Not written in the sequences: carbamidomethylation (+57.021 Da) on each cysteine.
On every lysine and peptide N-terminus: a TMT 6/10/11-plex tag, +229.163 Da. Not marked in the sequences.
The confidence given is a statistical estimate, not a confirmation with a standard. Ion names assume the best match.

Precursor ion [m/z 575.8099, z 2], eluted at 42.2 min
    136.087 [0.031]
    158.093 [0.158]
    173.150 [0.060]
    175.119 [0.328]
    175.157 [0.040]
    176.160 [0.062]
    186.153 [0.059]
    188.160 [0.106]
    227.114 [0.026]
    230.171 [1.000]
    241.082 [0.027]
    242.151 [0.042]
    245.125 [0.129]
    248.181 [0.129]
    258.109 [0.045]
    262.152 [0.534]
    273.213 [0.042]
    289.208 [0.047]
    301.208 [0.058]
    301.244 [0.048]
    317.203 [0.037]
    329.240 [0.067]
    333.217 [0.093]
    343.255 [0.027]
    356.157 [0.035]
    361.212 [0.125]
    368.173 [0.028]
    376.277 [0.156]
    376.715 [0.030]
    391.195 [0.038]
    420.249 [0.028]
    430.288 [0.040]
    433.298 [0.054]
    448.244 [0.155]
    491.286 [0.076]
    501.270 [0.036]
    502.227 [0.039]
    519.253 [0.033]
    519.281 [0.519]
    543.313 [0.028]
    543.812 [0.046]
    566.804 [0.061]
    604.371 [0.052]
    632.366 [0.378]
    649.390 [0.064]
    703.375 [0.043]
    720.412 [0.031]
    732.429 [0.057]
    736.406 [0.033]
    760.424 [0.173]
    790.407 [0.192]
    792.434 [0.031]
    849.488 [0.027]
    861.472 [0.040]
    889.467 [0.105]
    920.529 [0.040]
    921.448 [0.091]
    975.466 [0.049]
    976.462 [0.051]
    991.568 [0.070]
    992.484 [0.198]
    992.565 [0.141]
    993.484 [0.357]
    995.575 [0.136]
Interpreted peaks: 158.093 = y1-NH3, 175.119 = y1, 230.171 = intact tag, 242.151 = int(LQ), 245.125 = y2-NH3, 258.109 = int(QE), 262.152 = y2, 333.217 = a1, 361.212 = b1, 391.195 = y3, 420.249 = a2, 448.244 = b2, 491.286 = a3, 501.270 = b3-H2O, 502.227 = y4-NH3, 519.253 = y4, 519.281 = b3, 566.804 = p-H2O(2+), 604.371 = a4, 632.366 = b4, 703.375 = y6, 732.429 = a5, 760.424 = b5, 790.407 = y7, 861.472 = a6, 889.467 = b6
Top hit: MSALQESR (confidence 99%)
PTMs: only the fixed ones; Mass error: +3.3 ppm; Share of listed intensity explained: 63%; Bonds covered: 7 of 7; Stretches of unproven order: none

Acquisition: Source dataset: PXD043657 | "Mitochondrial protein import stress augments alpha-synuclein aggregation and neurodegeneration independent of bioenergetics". Material from Mus musculus was analysed. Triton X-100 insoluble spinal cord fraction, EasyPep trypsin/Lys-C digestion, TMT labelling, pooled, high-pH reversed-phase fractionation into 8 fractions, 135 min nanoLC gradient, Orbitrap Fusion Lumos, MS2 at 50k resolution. The sample: material: spinal cord, Triton X-100 insoluble fraction; extract: 0.5% Triton X-100 insoluble fraction. Proteins were proteolysed with trypsin. The mass spectrometer was Orbitrap Fusion Lumos.